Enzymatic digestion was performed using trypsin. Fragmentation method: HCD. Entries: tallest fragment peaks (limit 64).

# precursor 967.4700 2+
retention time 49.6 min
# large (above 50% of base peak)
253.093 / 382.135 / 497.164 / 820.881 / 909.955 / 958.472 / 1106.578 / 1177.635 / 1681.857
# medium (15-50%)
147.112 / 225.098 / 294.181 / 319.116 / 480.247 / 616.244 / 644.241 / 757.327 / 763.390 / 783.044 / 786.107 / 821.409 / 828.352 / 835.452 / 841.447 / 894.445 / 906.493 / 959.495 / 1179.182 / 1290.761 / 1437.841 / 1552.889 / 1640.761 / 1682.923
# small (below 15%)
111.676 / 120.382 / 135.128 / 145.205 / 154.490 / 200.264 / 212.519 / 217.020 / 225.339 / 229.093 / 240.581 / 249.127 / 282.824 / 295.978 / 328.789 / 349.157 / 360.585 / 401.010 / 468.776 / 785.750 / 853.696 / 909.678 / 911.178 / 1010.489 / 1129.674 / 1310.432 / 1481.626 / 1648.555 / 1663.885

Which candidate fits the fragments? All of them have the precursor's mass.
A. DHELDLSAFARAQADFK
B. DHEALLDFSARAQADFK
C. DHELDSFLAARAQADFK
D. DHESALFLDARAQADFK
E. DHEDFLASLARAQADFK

Option E, DHEDFLASLARAQADFK.

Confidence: confident, 99%
Peak annotations: 147.112 is y1 | 294.181 is y2 | 480.247 is y4 | 835.452 is y7 | 906.493 is y8 | 1106.578 is y10 | 1177.635 is y11 | 1681.857 is y15 | 841.447 is y15²⁺ | 909.955 is y16²⁺ | 253.093 is b2 | 382.135 is b3 | 497.164 is b4 | 644.241 is b5 | 757.327 is b6 | 828.352 is b7 | 1640.761 is b15 | 820.881 is b15²⁺ | 225.098 is a2 | 958.472 is parent-H2O²⁺